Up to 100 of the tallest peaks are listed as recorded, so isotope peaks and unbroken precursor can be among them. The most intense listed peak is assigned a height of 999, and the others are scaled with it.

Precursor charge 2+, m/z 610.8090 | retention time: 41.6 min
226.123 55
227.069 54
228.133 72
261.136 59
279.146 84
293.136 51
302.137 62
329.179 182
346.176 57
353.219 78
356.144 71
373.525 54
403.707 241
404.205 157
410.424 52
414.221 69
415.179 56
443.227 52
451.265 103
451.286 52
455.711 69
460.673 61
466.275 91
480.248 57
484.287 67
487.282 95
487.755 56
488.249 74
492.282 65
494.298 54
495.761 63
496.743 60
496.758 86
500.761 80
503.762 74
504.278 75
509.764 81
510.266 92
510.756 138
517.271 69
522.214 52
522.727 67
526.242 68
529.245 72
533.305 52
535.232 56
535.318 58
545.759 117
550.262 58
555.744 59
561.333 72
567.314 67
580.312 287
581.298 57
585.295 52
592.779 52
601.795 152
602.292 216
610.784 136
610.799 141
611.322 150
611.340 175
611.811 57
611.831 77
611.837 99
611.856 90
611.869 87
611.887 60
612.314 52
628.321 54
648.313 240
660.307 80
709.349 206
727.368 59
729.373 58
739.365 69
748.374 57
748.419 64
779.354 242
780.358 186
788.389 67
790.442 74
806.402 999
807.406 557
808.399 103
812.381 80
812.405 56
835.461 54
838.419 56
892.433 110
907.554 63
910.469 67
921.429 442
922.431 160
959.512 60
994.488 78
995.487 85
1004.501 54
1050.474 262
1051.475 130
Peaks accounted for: 228.13 is b2, 329.18 is b3, 488.25 is y8-H2O++, 535.23 is y4, 545.76 is y9-NH3++, 601.80 is precursor-H2O++, 602.29 is precursor-NH3++, 648.31 is y5, 779.35 is y6, 780.36 is y6 M+1, 892.43 is y7
Match: INTIMIDMNR
Posterior probability: 0.99
Modifications: none
Calculated mass: 1219.6053 Da

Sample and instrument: Taxonomy: Phocaeicola dorei CL02T00C15. Sample details: strain: CL02T00C15; medium: SAB+ broth. Protease for the digest: trypsin. Tandem mass spectra were obtained on timsTOF Pro.